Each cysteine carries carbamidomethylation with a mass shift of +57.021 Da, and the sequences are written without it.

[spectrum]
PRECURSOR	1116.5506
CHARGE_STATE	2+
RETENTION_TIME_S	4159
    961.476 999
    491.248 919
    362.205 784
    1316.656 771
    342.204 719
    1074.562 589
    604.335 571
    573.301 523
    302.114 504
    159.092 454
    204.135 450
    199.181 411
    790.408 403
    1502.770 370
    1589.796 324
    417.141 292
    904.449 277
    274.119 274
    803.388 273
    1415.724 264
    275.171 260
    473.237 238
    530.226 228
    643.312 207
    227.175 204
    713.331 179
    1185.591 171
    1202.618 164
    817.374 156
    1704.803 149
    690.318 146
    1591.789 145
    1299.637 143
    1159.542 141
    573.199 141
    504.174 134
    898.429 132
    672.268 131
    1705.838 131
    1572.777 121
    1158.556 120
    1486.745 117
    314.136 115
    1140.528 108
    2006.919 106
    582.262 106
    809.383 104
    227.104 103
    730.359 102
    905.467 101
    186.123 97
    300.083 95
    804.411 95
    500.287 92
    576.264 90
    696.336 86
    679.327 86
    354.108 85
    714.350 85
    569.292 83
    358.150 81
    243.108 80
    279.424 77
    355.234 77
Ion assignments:
159.092 Imm-W
186.123 y2-18
199.181 a2
204.135 y2
227.175 b2
243.108 internal-NQ
274.119 internal-DW-28
275.171 y3
302.114 internal-DW
342.204 b3
358.150 internal-GNW
362.205 y4
417.141 internal-DWD
473.237 y5-18
491.248 y5
504.174 internal-DWDS
530.226 internal-LDWD
604.335 y6
643.312 b5
790.408 y7
817.374 b7
898.429 b8-18
904.449 y8
961.476 y9
1074.562 y10
1140.528 b10-18
1158.556 b10
1185.591 y11-17
1202.618 y11
1299.637 y12-17
1316.656 y12
1415.724 y13
1502.770 y14
1572.777 y15-17
1589.796 y15
1704.803 y16
Best match: LLDWDSSVNQLGNWIESAGK (almost certain)
Calculated monoisotopic mass: 2231.0859 Da | Precursor error: +0.4 ppm | Explained intensity: 77% | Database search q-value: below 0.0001 | Protein's organism: Gibberella zeae | Precursor neutral mass: 2231.087 Da | Residues the ladder does not order: G19-K20

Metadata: Species of origin: Fusarium graminearum. Experimental condition: extract: stress granule-enriched fraction. The proteins had been digested by trypsin. Instrument = Q Exactive.